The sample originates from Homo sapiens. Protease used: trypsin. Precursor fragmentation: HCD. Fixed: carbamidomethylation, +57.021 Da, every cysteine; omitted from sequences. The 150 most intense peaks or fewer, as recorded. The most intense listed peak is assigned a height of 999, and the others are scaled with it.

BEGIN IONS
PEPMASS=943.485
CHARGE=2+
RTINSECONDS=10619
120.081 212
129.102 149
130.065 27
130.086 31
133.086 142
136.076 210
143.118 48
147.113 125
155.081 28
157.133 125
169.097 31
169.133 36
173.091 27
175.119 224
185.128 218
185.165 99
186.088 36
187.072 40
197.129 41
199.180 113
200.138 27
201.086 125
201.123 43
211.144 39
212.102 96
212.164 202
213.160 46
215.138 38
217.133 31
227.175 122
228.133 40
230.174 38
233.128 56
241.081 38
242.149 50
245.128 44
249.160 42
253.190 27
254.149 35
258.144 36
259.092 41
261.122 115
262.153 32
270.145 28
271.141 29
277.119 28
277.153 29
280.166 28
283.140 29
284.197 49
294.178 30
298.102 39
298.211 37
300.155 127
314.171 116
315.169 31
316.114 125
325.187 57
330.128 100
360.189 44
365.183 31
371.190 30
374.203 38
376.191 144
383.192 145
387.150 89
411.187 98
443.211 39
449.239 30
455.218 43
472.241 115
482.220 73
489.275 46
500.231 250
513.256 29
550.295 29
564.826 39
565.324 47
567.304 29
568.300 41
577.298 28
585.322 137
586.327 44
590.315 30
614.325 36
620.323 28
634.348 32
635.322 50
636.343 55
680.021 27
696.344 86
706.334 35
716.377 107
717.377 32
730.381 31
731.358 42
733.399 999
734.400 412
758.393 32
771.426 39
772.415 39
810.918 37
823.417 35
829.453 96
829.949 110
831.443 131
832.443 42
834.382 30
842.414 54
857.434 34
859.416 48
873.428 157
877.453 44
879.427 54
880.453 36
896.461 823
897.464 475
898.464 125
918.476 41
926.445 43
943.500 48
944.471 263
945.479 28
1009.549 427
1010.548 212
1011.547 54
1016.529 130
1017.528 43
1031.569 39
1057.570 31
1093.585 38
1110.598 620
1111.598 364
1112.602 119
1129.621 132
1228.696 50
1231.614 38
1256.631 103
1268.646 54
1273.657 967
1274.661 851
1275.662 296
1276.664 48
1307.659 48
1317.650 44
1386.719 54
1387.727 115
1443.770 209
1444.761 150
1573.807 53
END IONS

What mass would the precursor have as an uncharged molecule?
The calculation (m/z − 1.00728) × 2 returns 1884.955 Da.

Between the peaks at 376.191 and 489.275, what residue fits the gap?
The gap amounts to 113.084; the matching residue is leucine or isoleucine (L/I) at residue mass 113.084.

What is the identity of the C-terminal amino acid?
R, arginine.

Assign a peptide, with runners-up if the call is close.
LAQ(deam)EGIYTLYPFINSR [99%]

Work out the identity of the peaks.
- 120.081: F immonium
- 136.076: Y immonium
- 157.133: a2
- 173.091: internal-AQ(deam)-CO
- 175.119: y1
- 185.128: b2
- 187.072: internal-EG
- 197.129: internal-TL-H2O
- 200.138: internal-IN-CO
- 201.086: internal-AQ(deam)
- 215.138: internal-TL
- 228.133: internal-IN
- 233.128: internal-YP-CO
- 241.081: internal-Q(deam)E-H2O
- 245.128: y2-NH3
- 249.160: internal-IY-CO
- 259.092: internal-Q(deam)E
- 261.122: internal-YP
- 262.153: y2
- 277.153: internal-IY
- 298.102: internal-Q(deam)EG-H2O
- 300.155: internal-EGI
- 314.171: b3
- 316.114: internal-Q(deam)EG
- 330.128: internal-AQ(deam)E
- 376.191: y3
- 387.150: internal-AQ(deam)EG
- 443.211: b4
- 472.241: y4-NH3
- 482.220: b5-H2O
- 489.275: y4
- 500.231: b5
- 636.343: y5
- 716.377: y6-NH3
- 717.377: y6-NH3 13C
- 733.399: y6
- 734.400: y6 13C
- 842.414: y14-H2O 2+
- 859.416: b8-H2O
- 879.427: y7-NH3
- 896.461: y7
- 897.464: y7 13C
- 898.464: y7 13C2
- 1009.549: y8
- 1010.548: y8 13C
- 1011.547: y8 13C2
- 1093.585: y9-NH3
- 1110.598: y9
- 1111.598: y9 13C
- 1112.602: y9 13C2
- 1256.631: y10-NH3
- 1273.657: y10
- 1274.661: y10 13C
- 1275.662: y10 13C2
- 1276.664: y10 13C3
- 1386.719: y11
- 1443.770: y12